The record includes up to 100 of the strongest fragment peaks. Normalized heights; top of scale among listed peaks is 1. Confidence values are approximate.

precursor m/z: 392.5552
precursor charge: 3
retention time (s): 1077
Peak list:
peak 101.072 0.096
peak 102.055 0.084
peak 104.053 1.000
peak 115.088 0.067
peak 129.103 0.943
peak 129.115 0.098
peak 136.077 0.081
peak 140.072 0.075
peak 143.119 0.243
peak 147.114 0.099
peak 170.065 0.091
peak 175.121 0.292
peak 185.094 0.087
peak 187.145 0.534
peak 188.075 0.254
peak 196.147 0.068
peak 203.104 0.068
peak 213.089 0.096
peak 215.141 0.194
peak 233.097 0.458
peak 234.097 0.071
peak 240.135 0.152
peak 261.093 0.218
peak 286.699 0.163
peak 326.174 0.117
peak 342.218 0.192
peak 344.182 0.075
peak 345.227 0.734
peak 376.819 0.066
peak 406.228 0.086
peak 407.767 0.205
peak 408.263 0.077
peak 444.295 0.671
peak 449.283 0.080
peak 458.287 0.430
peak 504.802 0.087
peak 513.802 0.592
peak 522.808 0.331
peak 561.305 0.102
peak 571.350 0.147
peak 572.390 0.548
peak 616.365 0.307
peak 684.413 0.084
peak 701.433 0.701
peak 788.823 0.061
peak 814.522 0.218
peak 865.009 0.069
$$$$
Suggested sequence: METLEKVGLR (confidence 0.99)
Chemical formula: C50H90N14O16S; Calculated monoisotopic mass: 1174.6380 Da; Precursor mass error: +4.9 ppm; Share of listed intensity explained: 70%; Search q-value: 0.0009; Source protein: Ornithine carbamoyltransferase (DEACI_0504, A0A8S0WEM8); Position in protein: 3-12; Neutral mass: 1174.644 Da
Peaks accounted for: 175.121 y1 +R, 345.227 y3 +GL, 444.295 y4 +V, 572.390 y5 +K, 286.699 y5^2, 701.433 y6 +E, 814.522 y7 +L, 407.767 y7^2, 458.287 y8^2 +T, 522.808 y9^2 +E, 261.093 b2 +ME, 684.413 y6-NH3, 342.218 y6-H2O^2, 449.283 y8-H2O^2, 513.802 y9-H2O^2, 233.097 a2, 187.145 internal-TL-CO, 215.141 internal-TL, 326.174 internal-ETL-H2O, 344.182 internal-ETL, 102.055 Imm-E, 104.053 Imm-M, 129.115 Imm-R

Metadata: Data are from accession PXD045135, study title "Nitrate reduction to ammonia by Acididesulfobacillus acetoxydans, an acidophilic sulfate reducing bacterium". The biological source of the sample is Acididesulfobacillus acetoxydans. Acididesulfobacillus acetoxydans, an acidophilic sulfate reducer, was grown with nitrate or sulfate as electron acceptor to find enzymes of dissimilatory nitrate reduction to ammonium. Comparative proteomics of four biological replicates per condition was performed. Experimental condition: strain: DSM 29876; material: cells; medium: anoxic basal medium with glycerol and yeast extract; time: mid-exponential phase; treatment: sulfate as electron acceptor (20 mM sulfate). Proteins were digested with trypsin. Tandem mass spectra were obtained on Orbitrap Exploris 480 by means of HCD fragmentation.